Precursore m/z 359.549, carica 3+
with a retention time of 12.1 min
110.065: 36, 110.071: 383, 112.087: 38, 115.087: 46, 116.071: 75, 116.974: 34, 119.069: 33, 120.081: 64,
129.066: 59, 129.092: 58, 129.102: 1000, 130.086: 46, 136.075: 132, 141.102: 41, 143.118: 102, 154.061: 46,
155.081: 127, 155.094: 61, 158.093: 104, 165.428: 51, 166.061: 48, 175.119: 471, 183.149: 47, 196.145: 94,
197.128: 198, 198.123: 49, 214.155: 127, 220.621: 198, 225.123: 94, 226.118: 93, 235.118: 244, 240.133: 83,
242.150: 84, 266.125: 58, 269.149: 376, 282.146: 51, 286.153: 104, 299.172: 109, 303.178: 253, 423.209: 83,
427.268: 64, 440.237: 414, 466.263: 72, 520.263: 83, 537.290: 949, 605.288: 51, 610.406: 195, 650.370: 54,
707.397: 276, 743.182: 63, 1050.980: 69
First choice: KQLGLPHQR, very high
Modified residues: none
Formula: C47H81N17O12
Calculated mass: 1075.6251 Da
Matched intensity: 61%
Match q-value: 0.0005
From protein: Probable ATP-dependent RNA helicase DDX27 (DDX27, Q96GQ7)
Residues: 742-750
Organism: Homo sapiens
Precursor neutral mass: 1075.625 Da
Explained peaks: y1 (175.12); y2 (303.18); y3 (440.24); y3++ (220.62); y4 (537.29); y4++ (269.15); y5 (650.37); y6 (707.40); b4 (427.27); y1-NH3 (158.09); y2-NH3 (286.15); y3-NH3 (423.21); y4-NH3 (520.26); y8-NH3++ (466.26); b2-NH3 (240.13); b2-H2O++ (120.08); int(QL-CO) (214.16); int(PH) (235.12); int(QL) (242.15); int(HQ) (266.13); int(QLG) (299.17); imm. H (110.07); imm. R-NH3 (112.09)

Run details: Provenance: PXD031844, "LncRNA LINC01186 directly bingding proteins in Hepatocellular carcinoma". The biological source of the sample is Homo sapiens. The sample: strain: HepG2; material: cell lysate; extract: RNA pulldown, in-gel tryptic digest. The sample was digested using trypsin. Spectra from Orbitrap Fusion, fragmentation method HCD.